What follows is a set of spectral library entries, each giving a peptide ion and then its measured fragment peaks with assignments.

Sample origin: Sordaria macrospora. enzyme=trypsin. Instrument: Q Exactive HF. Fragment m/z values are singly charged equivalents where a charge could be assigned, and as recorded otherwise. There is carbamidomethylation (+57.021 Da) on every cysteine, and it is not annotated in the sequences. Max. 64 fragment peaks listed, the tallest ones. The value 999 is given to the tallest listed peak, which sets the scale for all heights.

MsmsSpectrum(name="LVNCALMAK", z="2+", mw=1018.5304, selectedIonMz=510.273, peaks=[
    (72.082,285,"imm V"),
    (74.061,40),
    (84.045,52),
    (84.082,166,"imm K-NH3"),
    (86.097,999,"imm L/I"),
    (87.056,43,"imm N"),
    (102.056,53),
    (104.053,62,"imm M"),
    (110.072,216),
    (120.081,210),
    (129.103,202,"y1-H2O"),
    (130.087,110,"y1-NH3"),
    (136.076,310),
    (143.118,57),
    (147.113,155,"y1"),
    (157.134,63),
    (159.113,231),
    (169.134,98),
    (171.113,34),
    (175.119,149),
    (177.103,60),
    (185.129,44),
    (185.165,567,"a2"),
    (187.108,70),
    (189.087,37),
    (199.181,75),
    (201.124,41,"y2-NH3"),
    (205.098,49),
    (207.113,195),
    (213.124,127),
    (213.160,136,"b2"),
    (217.137,128),
    (218.152,56,"y2"),
    (235.108,254),
    (248.161,51),
    (251.151,34),
    (274.188,241),
    (275.081,49),
    (346.118,86,"int. NCA"),
    (348.193,50),
    (349.191,70,"y3"),
    (390.175,35),
    (459.202,84,"int. NCAL"),
    (462.278,41,"y4"),
    (503.255,33),
    (533.321,41,"y5"),
    (553.302,46),
    (574.295,199),
    (673.364,212),
    (690.357,50),
    (693.343,43,"y6"),
    (727.360,129),
    (775.358,57),
    (786.448,120),
    (792.447,45),
    (807.389,233,"y7"),
    (832.396,37),
    (857.487,37),
    (906.453,47,"y8"),
    (949.509,35),
    (1046.524,42),
    (1063.529,33),
    (1285.674,45),
    (1416.713,58)
])
Confidence: 99%

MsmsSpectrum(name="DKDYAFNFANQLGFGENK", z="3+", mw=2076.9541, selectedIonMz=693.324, peaks=[
    (147.113,57,"y1"),
    (159.092,57),
    (173.129,59),
    (175.120,62),
    (183.150,61),
    (186.088,47,"int. AN"),
    (187.072,61,"int. GE"),
    (191.119,52),
    (199.181,65),
    (209.092,59),
    (226.083,58),
    (226.119,175,"b2-H2O"),
    (227.104,44,"b2-NH3"),
    (227.176,69),
    (234.124,69,"int. FN-CO"),
    (243.109,89,"int. NQ"),
    (244.130,116,"b2"),
    (251.103,49,"int. DY-CO"),
    (261.156,311,"y2"),
    (262.120,195,"int. FN"),
    (279.098,50,"int. DY"),
    (299.172,98,"int. QLG"),
    (328.152,64),
    (333.156,73,"int. AFN"),
    (341.148,52,"b3-H2O"),
    (350.135,73,"int. DYA"),
    (359.156,105,"b3"),
    (372.190,50,"y3-H2O"),
    (430.194,44,"y4-NH3"),
    (435.197,52),
    (447.219,239,"y4"),
    (448.233,49),
    (506.230,58),
    (522.216,78,"b4"),
    (575.250,50,"b5-H2O"),
    (577.263,48,"y5-NH3"),
    (593.256,125,"b5"),
    (594.288,213,"y5"),
    (616.276,66),
    (634.286,97,"y6-NH3"),
    (651.311,999,"y6"),
    (661.301,44),
    (722.321,51,"b6-H2O"),
    (740.323,188,"b6"),
    (764.396,398,"y7"),
    (837.344,109,"b7-NH3"),
    (854.368,301,"b7"),
    (874.440,57,"y8-H2O"),
    (875.429,123,"y8-NH3"),
    (892.455,43,"y8"),
    (971.456,170),
    (984.419,62,"b8-NH3"),
    (989.473,94,"y9-NH3"),
    (1001.439,123,"b8"),
    (1006.499,245,"y9"),
    (1055.438,43,"b9-NH3"),
    (1060.502,48,"y10-NH3"),
    (1072.473,88,"b9"),
    (1077.532,91,"y10"),
    (1164.714,85),
    (1186.529,54,"b10"),
    (1314.572,74,"b11"),
    (1427.669,48,"b12"),
    (1598.739,48)
])
Confidence: 99%

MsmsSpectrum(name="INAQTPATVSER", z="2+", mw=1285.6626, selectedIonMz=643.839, peaks=[
    (101.072,57,"imm Q"),
    (104.053,22),
    (110.072,43),
    (120.081,21),
    (129.103,54),
    (136.076,43),
    (141.103,23,"int. PA-CO"),
    (147.113,42),
    (158.093,45,"y1-NH3"),
    (169.098,22,"int. PA"),
    (175.119,147,"y1"),
    (183.077,23),
    (183.113,63),
    (185.165,22),
    (186.088,66,"int. NA"),
    (200.104,68,"int. AQ"),
    (200.140,70,"a2"),
    (211.108,69,"b2-NH3"),
    (212.103,45,"int. QT-H2O"),
    (213.087,34),
    (228.135,359,"b2"),
    (230.115,41,"int. QT"),
    (254.150,23),
    (266.112,22),
    (282.144,26,"b3-NH3"),
    (283.140,28,"int. AQT-H2O"),
    (284.124,21),
    (297.120,20),
    (299.172,176,"b3"),
    (301.151,46,"int. AQT"),
    (314.145,61,"int. NAQ"),
    (316.199,44),
    (343.209,45),
    (391.194,82,"y3"),
    (397.182,40),
    (410.206,26,"b4-NH3"),
    (415.196,33,"int. NAQT"),
    (427.235,22,"b4"),
    (490.261,51,"y4"),
    (511.257,28,"b5-NH3"),
    (528.280,24,"b5"),
    (555.287,21),
    (564.306,25),
    (591.312,59,"y5"),
    (635.805,31),
    (662.347,37,"y6"),
    (742.376,23,"y7-NH3"),
    (759.401,999,"y7"),
    (784.356,25),
    (816.427,38),
    (842.434,82,"y8-H2O"),
    (860.449,383,"y8"),
    (953.474,28),
    (970.483,64),
    (988.510,166,"y9"),
    (1041.522,29),
    (1043.537,39),
    (1059.544,282,"y10"),
    (1173.577,34,"y11"),
    (1184.566,29),
    (1185.550,20),
    (1222.652,28),
    (1285.643,169),
    (1490.694,26)
])
Confidence: 99%

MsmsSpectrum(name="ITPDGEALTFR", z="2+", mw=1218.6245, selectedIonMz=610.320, peaks=[
    (86.097,488,"imm L/I"),
    (101.071,27),
    (102.056,26,"imm E"),
    (110.072,45),
    (120.081,158,"imm F"),
    (129.103,90),
    (130.087,31),
    (136.076,57),
    (142.123,89),
    (147.059,26),
    (147.113,80),
    (159.092,38),
    (166.062,43),
    (169.134,29),
    (171.113,33),
    (173.094,24),
    (173.129,78),
    (175.119,94,"y1"),
    (179.049,41),
    (183.113,52),
    (185.092,106,"int. PD-CO"),
    (187.144,260,"a2"),
    (199.181,28),
    (200.140,47),
    (201.124,73),
    (213.087,179,"int. PD"),
    (215.139,158,"b2"),
    (223.156,29),
    (228.135,39),
    (234.124,49),
    (239.094,37),
    (251.151,113),
    (270.109,54,"int. PDG"),
    (285.010,26),
    (299.063,34),
    (322.188,29,"y2"),
    (353.145,32),
    (355.070,204),
    (371.153,24),
    (381.139,31),
    (399.151,55,"int. PDGE"),
    (423.236,90,"y3"),
    (446.264,30),
    (470.185,26),
    (536.320,90,"y4"),
    (570.309,28),
    (598.332,24),
    (607.358,203,"y5"),
    (693.403,28),
    (736.403,46,"y6"),
    (793.422,388,"y7"),
    (848.467,23),
    (878.413,24),
    (905.474,70),
    (908.448,359,"y8"),
    (970.596,80),
    (987.493,75,"y9-H2O"),
    (1005.502,999,"y9"),
    (1018.552,23),
    (1106.550,47,"y10"),
    (1200.587,26),
    (1604.849,60),
    (1616.850,42),
    (1675.889,29)
])
Confidence: 99%